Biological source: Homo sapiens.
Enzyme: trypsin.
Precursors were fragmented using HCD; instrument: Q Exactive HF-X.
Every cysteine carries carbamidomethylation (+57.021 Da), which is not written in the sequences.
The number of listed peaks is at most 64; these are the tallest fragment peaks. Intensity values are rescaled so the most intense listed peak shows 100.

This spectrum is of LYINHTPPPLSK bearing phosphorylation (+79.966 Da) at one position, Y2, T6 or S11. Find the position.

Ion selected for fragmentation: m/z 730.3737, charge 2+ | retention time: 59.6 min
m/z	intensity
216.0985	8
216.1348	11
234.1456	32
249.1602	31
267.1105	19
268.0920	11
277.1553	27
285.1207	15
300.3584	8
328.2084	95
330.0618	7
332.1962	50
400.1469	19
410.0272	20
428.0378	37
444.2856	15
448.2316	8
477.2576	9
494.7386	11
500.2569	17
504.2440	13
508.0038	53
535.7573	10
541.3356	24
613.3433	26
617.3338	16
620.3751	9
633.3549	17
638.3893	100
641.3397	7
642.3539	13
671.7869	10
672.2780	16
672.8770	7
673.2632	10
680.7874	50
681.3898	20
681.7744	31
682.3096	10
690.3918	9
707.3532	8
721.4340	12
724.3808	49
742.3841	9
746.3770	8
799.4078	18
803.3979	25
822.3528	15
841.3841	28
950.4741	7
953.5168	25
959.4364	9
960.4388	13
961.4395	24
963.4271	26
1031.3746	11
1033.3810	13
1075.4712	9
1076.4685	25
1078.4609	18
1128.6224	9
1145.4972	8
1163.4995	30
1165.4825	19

Site assignment: T6 (LYINHT(ph)PPPLSK). Checked against b2 at 277.1553, y9(2+) at 535.7573 and b5 at 641.3397: T6 fits, no fit for Y2. Ion evidence (y2 at 234.1456, y5 at 541.3356 and y6 at 638.3893) fits T6, not S11.

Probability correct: 99%
Peak assignments: {"234.1456": "y2", "444.2856": "y4", "541.3356": "y5", "638.3893": "y6", "535.7573": "y9(2+)", "277.1553": "b2", "641.3397": "b5", "822.3528": "b6", "216.1348": "y2-H2O", "620.3751": "y6-H2O", "724.3808": "b6-H3PO4", "1128.6224": "b10-H3PO4", "249.1602": "a2", "613.3433": "a5", "681.3898": "p-H3PO4(2+)"}